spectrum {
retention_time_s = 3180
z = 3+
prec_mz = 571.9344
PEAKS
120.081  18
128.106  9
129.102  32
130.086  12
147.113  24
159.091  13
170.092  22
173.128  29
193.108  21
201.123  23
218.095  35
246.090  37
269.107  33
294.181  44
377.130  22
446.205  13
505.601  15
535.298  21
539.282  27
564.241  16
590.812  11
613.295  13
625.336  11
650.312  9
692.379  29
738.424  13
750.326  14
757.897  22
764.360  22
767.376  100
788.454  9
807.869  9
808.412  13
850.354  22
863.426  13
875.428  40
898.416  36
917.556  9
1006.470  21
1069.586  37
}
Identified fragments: immonium W (159.091), a2 (173.128), b2 (201.123), y4 (564.241), y5 (750.326), b6 (764.360), y12(2+) (807.869), b7 (863.426)
Top candidate: VTERYDVTWEEMR - almost certain
Modified residues: none; Calculated monoisotopic mass: 1712.7828 Da; Mass error: -0.8 ppm; Share of listed intensity explained: 15%; Protein: ER membrane protein complex subunit 2 (Emc2, Q9CRD2); Residues: 4-16; Residues whose order the peaks leave open: E3-D6, E10-R13
Further peaks fit a co-eluting peptide: HMYVFGDFK (2+, m/z 572.27): y1 (147.113), b2 (269.107), y2 (294.181), y5 (613.295), b7 (850.354), y7 (875.428), y8 (1006.470)

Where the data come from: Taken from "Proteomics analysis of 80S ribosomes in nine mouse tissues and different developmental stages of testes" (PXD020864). Sampled organism(s): Mus musculus. Experimental condition: material: kidney; time: adult; extract: 80S ribosome (monosome) proteins. Protease for the digest: trypsin. MS/MS on Orbitrap Fusion Lumos, fragmentation by HCD.